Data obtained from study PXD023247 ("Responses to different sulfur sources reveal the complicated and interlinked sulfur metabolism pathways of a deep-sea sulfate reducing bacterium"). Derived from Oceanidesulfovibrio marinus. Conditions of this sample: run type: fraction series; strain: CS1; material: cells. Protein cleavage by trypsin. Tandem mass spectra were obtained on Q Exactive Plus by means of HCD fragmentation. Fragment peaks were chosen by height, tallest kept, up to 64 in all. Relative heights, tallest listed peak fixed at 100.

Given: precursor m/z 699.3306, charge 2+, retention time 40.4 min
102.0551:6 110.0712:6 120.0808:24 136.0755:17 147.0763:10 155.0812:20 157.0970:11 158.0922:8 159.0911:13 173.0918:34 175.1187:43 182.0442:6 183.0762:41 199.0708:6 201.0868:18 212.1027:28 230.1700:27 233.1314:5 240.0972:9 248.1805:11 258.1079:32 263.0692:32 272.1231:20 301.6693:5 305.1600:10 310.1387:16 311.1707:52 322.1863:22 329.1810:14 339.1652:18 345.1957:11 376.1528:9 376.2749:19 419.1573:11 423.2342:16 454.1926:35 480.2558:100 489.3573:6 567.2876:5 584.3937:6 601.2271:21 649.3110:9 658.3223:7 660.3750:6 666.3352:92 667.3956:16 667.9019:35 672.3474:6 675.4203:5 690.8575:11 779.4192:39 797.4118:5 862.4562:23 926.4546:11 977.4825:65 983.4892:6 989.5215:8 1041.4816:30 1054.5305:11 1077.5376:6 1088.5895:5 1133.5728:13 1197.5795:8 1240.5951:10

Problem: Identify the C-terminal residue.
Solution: Arginine [R].

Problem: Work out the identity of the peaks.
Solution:
175.1187  y1+ +R
322.1863  y2+ +F
423.2342  y3+ +T
480.2558  y4+ +G
666.3352  y5+ +W
779.4192  y6+ +L
926.4546  y7+ +M[Oxidation]
1041.4816  y8+ +D
1197.5795  y10+ +GV
201.0868  b2+ +EA
258.1079  b3+ +G
158.0922  y1-NH3+
305.1600  y2-NH3+
649.3110  y5-NH3+
862.4562  y7-CH4SO+
977.4825  y8-CH4SO+
1133.5728  y10-CH4SO+
183.0762  b2-H2O+
240.0972  b3-H2O+
339.1652  b4-H2O+
454.1926  b5-H2O+
601.2271  b6-H2O+
102.0551  a1+
173.0918  a2+
157.0970  int(GV)
263.0692  int(DM[Oxidation])
272.1231  int(GVD)
376.1528  int(DM[Oxidation]L)
419.1573  int(GVDM[Oxidation])
120.0808  imm F
159.0911  imm W

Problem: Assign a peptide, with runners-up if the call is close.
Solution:
#1 EAGVDM[Oxidation]LWGTFR (almost certain, 99%)

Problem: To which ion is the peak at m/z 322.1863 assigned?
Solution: Identity of m/z 322.1863: y2+ - the last 2 residues (FR), charge 1+.